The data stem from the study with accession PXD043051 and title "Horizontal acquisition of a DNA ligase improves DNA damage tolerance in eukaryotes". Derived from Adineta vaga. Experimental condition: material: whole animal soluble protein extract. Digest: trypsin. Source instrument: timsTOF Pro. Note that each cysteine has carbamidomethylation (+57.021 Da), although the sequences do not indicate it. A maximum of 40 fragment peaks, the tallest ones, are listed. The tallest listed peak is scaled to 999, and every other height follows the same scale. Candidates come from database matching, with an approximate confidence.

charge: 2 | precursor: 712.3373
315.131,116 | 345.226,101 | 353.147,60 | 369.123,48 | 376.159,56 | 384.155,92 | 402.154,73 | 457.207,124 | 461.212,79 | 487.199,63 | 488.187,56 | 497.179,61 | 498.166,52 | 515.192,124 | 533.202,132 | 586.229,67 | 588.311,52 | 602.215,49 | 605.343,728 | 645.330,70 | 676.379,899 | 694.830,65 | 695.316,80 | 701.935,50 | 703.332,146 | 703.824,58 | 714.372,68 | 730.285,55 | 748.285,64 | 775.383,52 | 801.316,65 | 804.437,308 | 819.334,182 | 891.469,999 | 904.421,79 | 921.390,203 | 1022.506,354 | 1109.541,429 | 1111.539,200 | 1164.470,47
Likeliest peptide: GGAESMSQAPYAVR
Certainty: high, 99%
Share of listed intensity explained: 75%; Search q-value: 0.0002; Observed mass: 1422.660 Da; Order not shown by the fragments: G1-E4, P10-Y11, A12-R14
Assigned peaks:
y3+: 345.226
y5+: 605.343
y6+: 676.379
y7+: 804.437
y8+: 891.469
y9+: 1022.506
y10+: 1109.541
b4+: 315.131
b6+: 533.202
b8+: 748.285
b9+: 819.334
y5-NH3+: 588.311
b5-H2O+: 384.155
b6-H2O+: 515.192
b7-H2O+: 602.215
b8-H2O+: 730.285
b9-H2O+: 801.316
parent-H2O++: 703.332
parent-NH3++: 703.824